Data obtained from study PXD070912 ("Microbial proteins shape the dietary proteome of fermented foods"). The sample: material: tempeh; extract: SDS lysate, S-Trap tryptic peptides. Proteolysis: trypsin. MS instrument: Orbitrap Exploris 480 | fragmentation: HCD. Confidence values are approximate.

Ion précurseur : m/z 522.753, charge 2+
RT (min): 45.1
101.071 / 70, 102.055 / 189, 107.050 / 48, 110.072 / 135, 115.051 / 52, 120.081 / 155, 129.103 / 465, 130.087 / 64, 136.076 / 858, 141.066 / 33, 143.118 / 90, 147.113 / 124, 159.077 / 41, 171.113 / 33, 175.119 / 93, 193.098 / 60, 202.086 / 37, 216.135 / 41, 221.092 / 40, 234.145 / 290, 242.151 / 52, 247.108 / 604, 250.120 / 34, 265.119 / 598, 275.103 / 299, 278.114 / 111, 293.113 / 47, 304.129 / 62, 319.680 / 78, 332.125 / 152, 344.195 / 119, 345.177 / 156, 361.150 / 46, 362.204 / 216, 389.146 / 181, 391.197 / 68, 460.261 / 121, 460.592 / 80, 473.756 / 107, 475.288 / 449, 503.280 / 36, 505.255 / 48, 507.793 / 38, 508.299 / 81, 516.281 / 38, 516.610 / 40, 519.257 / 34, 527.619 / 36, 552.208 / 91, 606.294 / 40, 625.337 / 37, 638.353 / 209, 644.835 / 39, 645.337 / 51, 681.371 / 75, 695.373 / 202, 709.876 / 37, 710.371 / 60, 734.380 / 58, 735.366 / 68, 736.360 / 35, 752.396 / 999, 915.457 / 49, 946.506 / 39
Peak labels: 101.071 (Q immonium) | 102.055 (a1) | 115.051 (internal GG) | 129.103 (y1-H2O) | 130.087 (y1-NH3) | 136.076 (Y immonium) | 147.113 (y1) | 193.098 (internal YG-CO) | 216.135 (y2-H2O) | 221.092 (internal YG) | 234.145 (y2) | 242.151 (internal LQ) | 265.119 (a2) | 275.103 (b2-H2O) | 278.114 (internal YGG) | 293.113 (b2) | 319.680 (y5++) | 332.125 (b3-H2O) | 344.195 (y3-H2O) | 345.177 (y3-NH3) | 362.204 (y3) | 389.146 (b4-H2O) | 391.197 (internal GGYL) | 475.288 (y4) | 552.208 (b5-H2O) | 638.353 (y5) | 695.373 (y6) | 734.380 (y7-H2O) | 735.366 (y7-NH3) | 752.396 (y7) | 915.457 (y8)
Match: EYGGYLQSK (99%)
Modifications: none | Chemical formula: C47H69N11O16 | Calculated mass: 1043.4924 Da | Explained intensity: 72% | Bond coverage: 8 of 8 | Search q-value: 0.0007 | Neutral mass: 1043.491 Da